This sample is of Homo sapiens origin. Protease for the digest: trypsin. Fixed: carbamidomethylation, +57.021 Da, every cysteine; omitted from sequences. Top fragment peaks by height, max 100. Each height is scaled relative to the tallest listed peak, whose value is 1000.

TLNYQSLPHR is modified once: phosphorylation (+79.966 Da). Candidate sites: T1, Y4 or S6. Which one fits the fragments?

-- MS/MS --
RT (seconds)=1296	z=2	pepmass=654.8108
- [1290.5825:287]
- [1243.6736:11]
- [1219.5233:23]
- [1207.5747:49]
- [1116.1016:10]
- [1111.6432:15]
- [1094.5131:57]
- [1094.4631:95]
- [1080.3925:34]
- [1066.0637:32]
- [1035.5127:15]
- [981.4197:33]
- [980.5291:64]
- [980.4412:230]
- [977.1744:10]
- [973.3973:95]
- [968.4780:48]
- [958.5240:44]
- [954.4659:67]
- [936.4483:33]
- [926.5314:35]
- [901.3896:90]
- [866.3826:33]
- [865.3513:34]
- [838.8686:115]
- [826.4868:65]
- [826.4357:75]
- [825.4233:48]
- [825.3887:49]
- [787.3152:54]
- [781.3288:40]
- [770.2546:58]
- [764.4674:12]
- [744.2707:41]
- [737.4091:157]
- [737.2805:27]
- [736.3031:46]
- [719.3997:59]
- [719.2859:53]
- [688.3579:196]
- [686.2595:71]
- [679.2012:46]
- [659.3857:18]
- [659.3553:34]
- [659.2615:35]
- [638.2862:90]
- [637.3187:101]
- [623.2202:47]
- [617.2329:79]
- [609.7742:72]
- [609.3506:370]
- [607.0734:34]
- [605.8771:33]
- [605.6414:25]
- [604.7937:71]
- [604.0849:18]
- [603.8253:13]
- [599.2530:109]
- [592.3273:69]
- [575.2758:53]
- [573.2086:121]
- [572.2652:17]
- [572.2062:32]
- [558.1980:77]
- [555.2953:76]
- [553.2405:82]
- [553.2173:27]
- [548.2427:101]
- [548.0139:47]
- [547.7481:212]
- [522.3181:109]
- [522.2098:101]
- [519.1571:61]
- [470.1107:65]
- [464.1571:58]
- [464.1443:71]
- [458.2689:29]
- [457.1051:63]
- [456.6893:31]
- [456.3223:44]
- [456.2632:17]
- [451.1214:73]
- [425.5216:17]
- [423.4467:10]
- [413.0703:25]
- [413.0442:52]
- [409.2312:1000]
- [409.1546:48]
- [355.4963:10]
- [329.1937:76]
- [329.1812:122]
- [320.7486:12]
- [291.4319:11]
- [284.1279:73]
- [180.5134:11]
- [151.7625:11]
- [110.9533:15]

The answer is Y4, corresponding to TLNY(ph)QSLPHR. It is Y4, and not S6, that fits b4 at 572.2062, y5 at 609.3506 and y6 at 737.4091. The modification must be on Y4, not on T1, to fit b3 at 329.1812, y8²⁺ at 547.7481 and y7 at 980.4412.

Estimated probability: 0.99
Fragment matches: y3 (409.2312), y5 (609.3506), y7 (980.4412), y8²⁺ (547.7481), y6 (737.4091), b3 (329.1812), y4 (522.3181), y8 (1094.4631), y5-NH3 (592.3273), y6-H2O (719.3997), b6 (787.3152), y9 (1207.5747), b4 (572.2062)